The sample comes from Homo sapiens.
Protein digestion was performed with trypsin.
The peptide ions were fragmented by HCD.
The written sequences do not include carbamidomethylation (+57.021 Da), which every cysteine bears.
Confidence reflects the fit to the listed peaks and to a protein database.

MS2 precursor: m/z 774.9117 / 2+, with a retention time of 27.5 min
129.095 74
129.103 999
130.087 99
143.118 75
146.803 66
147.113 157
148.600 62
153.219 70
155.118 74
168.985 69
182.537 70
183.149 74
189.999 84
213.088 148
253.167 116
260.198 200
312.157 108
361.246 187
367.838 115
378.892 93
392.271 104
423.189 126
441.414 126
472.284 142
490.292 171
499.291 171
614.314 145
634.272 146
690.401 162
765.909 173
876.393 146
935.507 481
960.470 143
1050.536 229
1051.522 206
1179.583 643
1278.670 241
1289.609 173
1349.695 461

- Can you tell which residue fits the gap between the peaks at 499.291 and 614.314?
  The spacing of 115.023 matches aspartate (D), whose residue mass is 115.027.

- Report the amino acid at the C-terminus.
  Lysine (K).

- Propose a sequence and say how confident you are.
  KAAVEDSGTTVETIK, 0.99

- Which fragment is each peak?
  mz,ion
147.113,y1
260.198,y2
361.246,y3
490.292,y4
690.401,y6
935.507,y9
1050.536,y10
1179.583,y11
1349.695,y13
499.291,b5
614.314,b6
960.470,b10
1289.609,b13
129.103,y1-H2O
130.087,y1-NH3
472.284,y4-H2O
253.167,b3-H2O
765.909,parent-H2O^2